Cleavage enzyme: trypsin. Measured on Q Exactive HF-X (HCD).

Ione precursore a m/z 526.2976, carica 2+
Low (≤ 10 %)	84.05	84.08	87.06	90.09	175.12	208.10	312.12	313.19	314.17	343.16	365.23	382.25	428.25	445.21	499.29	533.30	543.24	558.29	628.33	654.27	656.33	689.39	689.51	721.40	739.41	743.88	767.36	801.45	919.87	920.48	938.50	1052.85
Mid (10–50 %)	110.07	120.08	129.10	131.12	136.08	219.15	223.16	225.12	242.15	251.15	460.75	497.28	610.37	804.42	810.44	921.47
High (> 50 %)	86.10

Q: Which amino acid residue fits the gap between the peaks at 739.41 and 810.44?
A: They sit 71.03 apart, and that matches alanine (A) (residue mass 71.04).

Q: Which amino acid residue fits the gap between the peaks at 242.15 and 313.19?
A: Here the gap is 71.04, a match for alanine (A) with its residue mass of 71.04.

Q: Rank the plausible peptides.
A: LQAEIDNIK[Label:13C(6)15N(2)] (99%)

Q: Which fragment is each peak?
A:
86.10,imm(L/I)
810.44,y7
242.15,b2
225.12,b2-NH3
497.28,y4
460.75,y8-H2O^2+
610.37,y5
921.47,y8-NH3
739.41,y6
382.25,y3
343.16,internal-IDN
84.05,imm(E-H2O)
313.19,b3
938.50,y8
365.23,y3-NH3
314.17,internal-AEI
767.36,b7-NH3
87.06,imm(N)

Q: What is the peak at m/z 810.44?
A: At m/z 810.44: y7, corresponding to the last 7 residues (AEIDNIK), charge 1+.

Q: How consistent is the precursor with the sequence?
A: The mass error is +0.5 ppm, as the calculated m/z is 526.2973.

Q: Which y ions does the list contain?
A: y3, y4, y5, y6, y7 and y8.